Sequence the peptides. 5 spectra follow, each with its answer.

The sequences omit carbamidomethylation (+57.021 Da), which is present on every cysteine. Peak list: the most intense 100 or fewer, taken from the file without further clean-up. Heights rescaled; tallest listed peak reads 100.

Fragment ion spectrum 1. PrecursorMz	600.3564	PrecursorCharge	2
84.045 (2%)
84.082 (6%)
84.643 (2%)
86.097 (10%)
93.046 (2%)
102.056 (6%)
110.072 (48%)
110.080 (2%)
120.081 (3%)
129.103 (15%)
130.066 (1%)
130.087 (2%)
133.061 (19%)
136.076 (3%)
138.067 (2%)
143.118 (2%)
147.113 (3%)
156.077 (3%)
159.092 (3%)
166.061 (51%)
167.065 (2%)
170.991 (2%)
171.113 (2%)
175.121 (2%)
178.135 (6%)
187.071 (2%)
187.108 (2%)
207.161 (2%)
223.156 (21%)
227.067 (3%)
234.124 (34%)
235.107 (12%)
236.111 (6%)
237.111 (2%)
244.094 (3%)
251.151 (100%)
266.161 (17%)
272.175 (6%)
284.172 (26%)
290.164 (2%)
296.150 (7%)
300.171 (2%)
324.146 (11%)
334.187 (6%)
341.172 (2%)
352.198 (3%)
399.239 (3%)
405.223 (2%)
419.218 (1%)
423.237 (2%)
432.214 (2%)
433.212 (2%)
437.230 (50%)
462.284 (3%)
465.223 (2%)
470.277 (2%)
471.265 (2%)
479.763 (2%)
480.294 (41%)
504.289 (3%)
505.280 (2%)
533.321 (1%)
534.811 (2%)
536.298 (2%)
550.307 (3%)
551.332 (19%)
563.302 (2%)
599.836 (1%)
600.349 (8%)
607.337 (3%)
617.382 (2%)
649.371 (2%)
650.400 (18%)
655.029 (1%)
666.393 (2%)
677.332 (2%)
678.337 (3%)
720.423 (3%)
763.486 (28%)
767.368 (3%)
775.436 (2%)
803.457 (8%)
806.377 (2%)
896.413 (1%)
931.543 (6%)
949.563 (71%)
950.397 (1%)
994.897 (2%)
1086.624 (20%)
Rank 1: IHWIVAPVHK
Conf.: secure
Other possibilities: none in contention
Explained intensity: 69%
Ions assigned: Imm-K-NH3 84.082 | Imm-L/I 86.097 | Imm-H 110.072 | y1-H2O 129.103 | y1-NH3 130.087 | int VA-CO 143.118 | y1 147.113 | Imm-W 159.092 | int VA 171.113 | a2 223.156 | b2 251.151 | y2-H2O 266.161 | int WI-CO 272.175 | y2 284.172 | int HW-CO 296.150 | int WI 300.171 | int HW 324.146 | int PVH 334.187 | int WIV 399.239 | int APVH 405.223 | b3-H2O 419.218 | b3 437.230 | y4-H2O 462.284 | int WIVA 470.277 | y4 480.294 | int HWIV 536.298 | y5 551.332 | y6 650.400 | b6 720.423 | y7 763.486 | y8 949.563 | y9 1086.624

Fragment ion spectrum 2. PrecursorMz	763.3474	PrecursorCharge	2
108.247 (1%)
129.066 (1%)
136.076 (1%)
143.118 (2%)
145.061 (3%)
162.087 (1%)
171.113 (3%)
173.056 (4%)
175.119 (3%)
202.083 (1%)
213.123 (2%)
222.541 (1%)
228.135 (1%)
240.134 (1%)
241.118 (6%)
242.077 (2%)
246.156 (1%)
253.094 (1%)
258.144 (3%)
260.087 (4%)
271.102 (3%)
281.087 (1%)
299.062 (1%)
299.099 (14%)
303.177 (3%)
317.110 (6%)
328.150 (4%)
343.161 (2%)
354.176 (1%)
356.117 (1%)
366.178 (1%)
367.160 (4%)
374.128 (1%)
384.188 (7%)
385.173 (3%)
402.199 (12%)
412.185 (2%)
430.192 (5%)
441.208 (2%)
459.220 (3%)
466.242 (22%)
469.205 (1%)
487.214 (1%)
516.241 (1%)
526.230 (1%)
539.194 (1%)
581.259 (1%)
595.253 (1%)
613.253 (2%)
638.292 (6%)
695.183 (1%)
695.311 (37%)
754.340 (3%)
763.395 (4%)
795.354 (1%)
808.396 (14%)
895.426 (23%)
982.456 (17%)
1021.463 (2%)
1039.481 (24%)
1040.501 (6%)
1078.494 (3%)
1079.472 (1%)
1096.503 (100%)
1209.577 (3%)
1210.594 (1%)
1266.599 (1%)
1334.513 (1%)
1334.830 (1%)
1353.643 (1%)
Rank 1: GDSGLGGSSLGGDYGAR
Conf.: secure
Other possibilities: none in contention
Explained intensity: 84%
Ions assigned: int GA 129.066 | Imm-Y 136.076 | int GL-CO 143.118 | a2 145.061 | int GL 171.113 | b2 173.056 | y1 175.119 | int GGS 202.083 | int GLG 228.135 | int SGL-H2O 240.134 | b3-H2O 242.077 | y2 246.156 | int SGL 258.144 | b3 260.087 | b4-H2O 299.099 | y3 303.177 | b4 317.110 | int LGGD 343.161 | a5 402.199 | b5-H2O 412.185 | b5 430.192 | a6 459.220 | y4 466.242 | b6-H2O 469.205 | b6 487.214 | b7-H2O 526.230 | b8-H2O 613.253 | y6 638.292 | y7 695.311 | p-H2O 2+ 754.340 | y8 808.396 | y9 895.426 | y10 982.456 | y11-H2O 1021.463 | y11 1039.481 | y12-H2O 1078.494 | y12-NH3 1079.472 | y12 1096.503 | y13 1209.577 | y14 1266.599 | y15 1353.643

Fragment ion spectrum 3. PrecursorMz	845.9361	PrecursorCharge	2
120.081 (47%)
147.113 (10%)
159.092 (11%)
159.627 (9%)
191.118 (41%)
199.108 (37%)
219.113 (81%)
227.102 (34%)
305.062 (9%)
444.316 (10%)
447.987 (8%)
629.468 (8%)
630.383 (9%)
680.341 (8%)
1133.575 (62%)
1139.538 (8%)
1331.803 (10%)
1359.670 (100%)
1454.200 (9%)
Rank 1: FALPETSEWADAILK
Conf.: probable
Other possibilities: none in contention
Explained intensity: 88%
Ions assigned: Imm-F 120.081 | y1 147.113 | Imm-W 159.092 | a2 191.118 | int PE-CO 199.108 | b2 219.113 | int PE 227.102 | y4 444.316 | y6 630.383 | y12 2+ 680.341 | y10 1133.575 | y12 1359.670

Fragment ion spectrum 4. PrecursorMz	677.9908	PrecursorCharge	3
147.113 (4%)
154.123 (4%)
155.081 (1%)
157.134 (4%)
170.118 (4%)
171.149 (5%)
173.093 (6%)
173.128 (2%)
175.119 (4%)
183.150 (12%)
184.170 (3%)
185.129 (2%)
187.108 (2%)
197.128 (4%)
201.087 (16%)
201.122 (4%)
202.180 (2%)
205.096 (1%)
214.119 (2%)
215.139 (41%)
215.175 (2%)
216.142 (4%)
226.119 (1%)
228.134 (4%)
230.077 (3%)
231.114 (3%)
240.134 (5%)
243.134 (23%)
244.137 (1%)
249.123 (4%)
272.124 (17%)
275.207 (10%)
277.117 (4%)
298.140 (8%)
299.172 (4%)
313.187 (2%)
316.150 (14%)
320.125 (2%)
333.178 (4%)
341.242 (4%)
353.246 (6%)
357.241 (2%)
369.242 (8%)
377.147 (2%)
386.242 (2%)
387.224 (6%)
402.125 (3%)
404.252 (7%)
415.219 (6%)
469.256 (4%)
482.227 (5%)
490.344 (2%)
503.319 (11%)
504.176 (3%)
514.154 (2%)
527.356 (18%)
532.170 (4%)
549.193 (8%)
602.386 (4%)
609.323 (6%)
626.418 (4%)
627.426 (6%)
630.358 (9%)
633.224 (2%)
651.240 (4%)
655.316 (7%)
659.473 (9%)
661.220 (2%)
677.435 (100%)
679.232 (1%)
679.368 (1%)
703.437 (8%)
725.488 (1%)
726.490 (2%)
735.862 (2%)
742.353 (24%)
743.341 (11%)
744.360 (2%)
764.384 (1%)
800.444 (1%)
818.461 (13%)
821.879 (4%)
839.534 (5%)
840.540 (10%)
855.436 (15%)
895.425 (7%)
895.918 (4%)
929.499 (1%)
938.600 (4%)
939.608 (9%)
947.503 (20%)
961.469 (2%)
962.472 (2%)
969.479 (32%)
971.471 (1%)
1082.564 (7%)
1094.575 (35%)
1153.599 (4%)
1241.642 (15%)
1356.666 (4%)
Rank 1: LEFGDNDFFEDTVVEKK
Conf.: secure
Other possibilities: none in contention
Explained intensity: 35%
Ions assigned: y1 147.113 | a2 215.139 | a2 iso1 216.142 | b2 243.134 | b2 iso1 244.137 | y2 275.207 | int DTV-H2O 298.140 | int DTV 316.150 | int FGD 320.125 | int NDF 377.147 | y3-H2O 386.242 | y3-NH3 387.224 | int GDND 402.125 | y3 404.252 | int DTVV 415.219 | y4 503.319 | y5 602.386 | y6 703.437 | y12 2+ 735.862 | y7-H2O 800.444 | y7 818.461 | y14 2+ 821.879 | y15 2+ 895.425 | y8-H2O 929.499 | y8 947.503 | y9 1094.575 | y10 1241.642 | y11 1356.666

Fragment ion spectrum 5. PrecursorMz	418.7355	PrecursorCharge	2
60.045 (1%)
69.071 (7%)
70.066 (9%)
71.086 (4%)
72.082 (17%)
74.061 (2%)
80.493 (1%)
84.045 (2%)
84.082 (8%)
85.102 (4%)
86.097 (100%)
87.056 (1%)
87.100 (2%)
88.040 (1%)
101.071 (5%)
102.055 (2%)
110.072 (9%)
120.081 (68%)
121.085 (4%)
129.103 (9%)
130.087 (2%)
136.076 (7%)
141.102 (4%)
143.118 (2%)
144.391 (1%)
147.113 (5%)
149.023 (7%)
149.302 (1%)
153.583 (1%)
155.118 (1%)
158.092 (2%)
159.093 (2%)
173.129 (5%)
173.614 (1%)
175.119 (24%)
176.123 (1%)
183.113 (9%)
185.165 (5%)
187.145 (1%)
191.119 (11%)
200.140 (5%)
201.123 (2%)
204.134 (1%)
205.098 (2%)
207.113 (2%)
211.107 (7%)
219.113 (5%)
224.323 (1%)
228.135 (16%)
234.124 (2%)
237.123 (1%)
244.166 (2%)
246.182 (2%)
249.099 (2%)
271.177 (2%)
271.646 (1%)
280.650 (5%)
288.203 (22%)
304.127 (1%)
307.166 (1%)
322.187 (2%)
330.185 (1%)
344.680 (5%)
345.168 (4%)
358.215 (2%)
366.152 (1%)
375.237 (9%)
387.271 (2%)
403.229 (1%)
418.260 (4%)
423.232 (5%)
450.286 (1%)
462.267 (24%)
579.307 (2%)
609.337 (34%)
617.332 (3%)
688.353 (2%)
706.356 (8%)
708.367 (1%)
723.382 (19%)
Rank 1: INFSSIR
Conf.: secure
Other possibilities: none in contention
Explained intensity: 65%
Ions assigned: Imm-S 60.045 | Imm-L/I 86.097 | Imm-N 87.056 | Imm-L/I iso1 87.100 | Imm-F 120.081 | Imm-F iso1 121.085 | y1-NH3 158.092 | int SI-CO 173.129 | y1 175.119 | y1 iso1 176.123 | int SI-H2O 183.113 | a2 200.140 | int SI 201.123 | b2-NH3 211.107 | b2 228.135 | y2-NH3 271.177 | y2 288.203 | y3 375.237 | y4 462.267 | y5 609.337 | y6-NH3 706.356 | y6 723.382

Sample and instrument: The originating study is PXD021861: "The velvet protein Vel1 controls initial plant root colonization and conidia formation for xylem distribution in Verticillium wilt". The sample analysed here came from Verticillium dahliae JR2. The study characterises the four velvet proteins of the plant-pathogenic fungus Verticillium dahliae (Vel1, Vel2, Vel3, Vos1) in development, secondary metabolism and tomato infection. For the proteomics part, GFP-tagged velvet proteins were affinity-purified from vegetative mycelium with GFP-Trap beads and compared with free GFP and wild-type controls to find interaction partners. Digestion of the proteins employed trypsin. The instrument was Q Exactive HF. Fragments with a clear isotope pattern were recalculated as singly charged ions.